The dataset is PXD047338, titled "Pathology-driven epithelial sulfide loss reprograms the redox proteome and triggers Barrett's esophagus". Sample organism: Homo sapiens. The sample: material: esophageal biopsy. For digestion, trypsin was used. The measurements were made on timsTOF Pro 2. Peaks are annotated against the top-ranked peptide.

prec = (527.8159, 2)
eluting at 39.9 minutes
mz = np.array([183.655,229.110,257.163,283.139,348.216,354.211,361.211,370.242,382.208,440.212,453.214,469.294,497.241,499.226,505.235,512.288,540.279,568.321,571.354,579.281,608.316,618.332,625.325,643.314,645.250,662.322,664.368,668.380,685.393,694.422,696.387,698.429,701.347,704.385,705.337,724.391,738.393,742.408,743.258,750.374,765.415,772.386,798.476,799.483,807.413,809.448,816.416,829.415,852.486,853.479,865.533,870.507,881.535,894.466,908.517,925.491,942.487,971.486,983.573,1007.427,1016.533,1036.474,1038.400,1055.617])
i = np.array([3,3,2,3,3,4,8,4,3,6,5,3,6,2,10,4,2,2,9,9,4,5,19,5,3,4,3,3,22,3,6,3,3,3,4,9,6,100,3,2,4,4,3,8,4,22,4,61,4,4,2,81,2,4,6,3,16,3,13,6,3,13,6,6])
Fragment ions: y3 at 361.211; y6 at 685.393; y7 at 742.408; y8 at 870.507; y9 at 983.573; b4 at 370.242; b7 at 694.422; b8 at 809.448; b9 at 908.517; y7-H2O at 724.391; y8-H2O at 852.486; y8-NH3 at 853.479; int(GPQ) at 283.139; int(GPQV) at 382.208; int(PQVD) at 440.212
Candidate: ALKGPQVDVK
Confidence: 0.99
Precursor mass error: -0.9 ppm
Intensity explained: 49%
Cleavages seen: 7 of 9
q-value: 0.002
Organism: Homo sapiens
Peptide ends: one end was not made by the enzyme